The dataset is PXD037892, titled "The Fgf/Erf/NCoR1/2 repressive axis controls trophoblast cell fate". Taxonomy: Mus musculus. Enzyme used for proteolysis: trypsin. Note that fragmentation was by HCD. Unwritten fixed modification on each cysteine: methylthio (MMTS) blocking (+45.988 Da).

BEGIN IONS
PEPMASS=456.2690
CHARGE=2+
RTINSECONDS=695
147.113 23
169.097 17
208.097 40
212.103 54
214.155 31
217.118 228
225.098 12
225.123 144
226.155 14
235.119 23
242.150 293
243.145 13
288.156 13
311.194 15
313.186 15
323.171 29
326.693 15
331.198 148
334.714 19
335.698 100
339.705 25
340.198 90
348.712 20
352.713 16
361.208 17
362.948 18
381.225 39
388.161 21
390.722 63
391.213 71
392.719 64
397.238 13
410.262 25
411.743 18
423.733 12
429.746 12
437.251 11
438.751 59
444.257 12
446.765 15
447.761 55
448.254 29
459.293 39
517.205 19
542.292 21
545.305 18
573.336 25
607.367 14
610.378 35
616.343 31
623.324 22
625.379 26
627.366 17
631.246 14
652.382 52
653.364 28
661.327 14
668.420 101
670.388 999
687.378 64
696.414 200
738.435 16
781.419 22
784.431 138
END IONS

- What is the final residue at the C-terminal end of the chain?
  K, that is, lysine.

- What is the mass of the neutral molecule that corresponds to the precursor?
  That works out to 910.523 Da: (m/z − 1.00728) × 2.

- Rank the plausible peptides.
  * LQPNKPSK [high, 99%]

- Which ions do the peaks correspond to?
    147.113 y1
  212.103 internal-PN
  214.155 a2
  217.118 y2-NH3
  225.123 b2-NH3
  226.155 internal-KP
  242.150 b2
  243.145 internal-NK
  313.186 y3-H2O
  326.693 y6-H2O^2
  331.198 y3
  335.698 y6^2
  340.198 internal-PNK
  390.722 y7-H2O^2
  391.213 y7-NH3^2
  437.251 internal-PNKP
  459.293 y4
  573.336 y5
  652.382 y6-H2O
  653.364 y6-NH3
  670.388 y6
  781.419 y7-NH3
Further peaks fit a co-eluting peptide: HSYENDGGQPHK [z=3] - b2 225.098, y3 381.225, b3 388.161, b4 517.205, y6 623.324, b5 631.246